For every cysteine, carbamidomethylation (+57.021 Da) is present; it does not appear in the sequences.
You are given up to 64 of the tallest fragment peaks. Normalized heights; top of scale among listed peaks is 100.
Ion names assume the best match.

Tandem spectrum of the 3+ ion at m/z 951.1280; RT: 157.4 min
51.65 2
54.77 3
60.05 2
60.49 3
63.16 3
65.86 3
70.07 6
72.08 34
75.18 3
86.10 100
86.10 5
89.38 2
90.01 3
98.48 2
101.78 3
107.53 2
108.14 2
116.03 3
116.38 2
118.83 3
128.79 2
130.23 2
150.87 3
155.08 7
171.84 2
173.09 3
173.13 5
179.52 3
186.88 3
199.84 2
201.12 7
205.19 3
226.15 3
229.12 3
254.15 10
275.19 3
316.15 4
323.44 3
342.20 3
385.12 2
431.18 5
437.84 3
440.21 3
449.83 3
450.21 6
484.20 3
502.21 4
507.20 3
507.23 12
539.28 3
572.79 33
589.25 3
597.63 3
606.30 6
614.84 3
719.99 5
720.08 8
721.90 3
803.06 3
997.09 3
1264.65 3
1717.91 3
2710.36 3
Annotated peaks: 450.21 is y4, 507.23 is y5 +G, 606.30 is y6 +V, 572.79 is y12 2+, 201.12 is b2 +SL, 316.15 is b3 +D, 431.18 is b4 +D, 502.21 is b5 +A, 589.25 is b6 +S, 484.20 is b5-H2O, 173.13 is a2, 155.08 is int. PG, 229.12 is int. LD, 254.15 is int. VPG, 342.20 is int. DLL, 440.21 is int. PGVGE, 539.28 is int. PGVGEV, 70.07 is immonium P, 72.08 is immonium V, 86.10 is immonium L/I
Rank 1: SLDDASDFTESVDLLVPGVGEVVGGSMR
How sure: 90%
Mods: none; Molecular formula: C121H195N31O46S; Calculated mass: 2850.3593 Da; Share of listed intensity explained: 68%; Cleavages seen: 9 of 27; Taxon: Cryptococcus neoformans; Measured neutral mass: 2850.362 Da; Residues the ladder does not order: S1-L2, D7-V16, P17-V22, G25-R28

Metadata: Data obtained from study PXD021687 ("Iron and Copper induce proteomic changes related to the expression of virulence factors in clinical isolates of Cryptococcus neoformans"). Organism of origin: Cryptococcus neoformans VNI. The digestion used trypsin. Instrument: Q Exactive HF.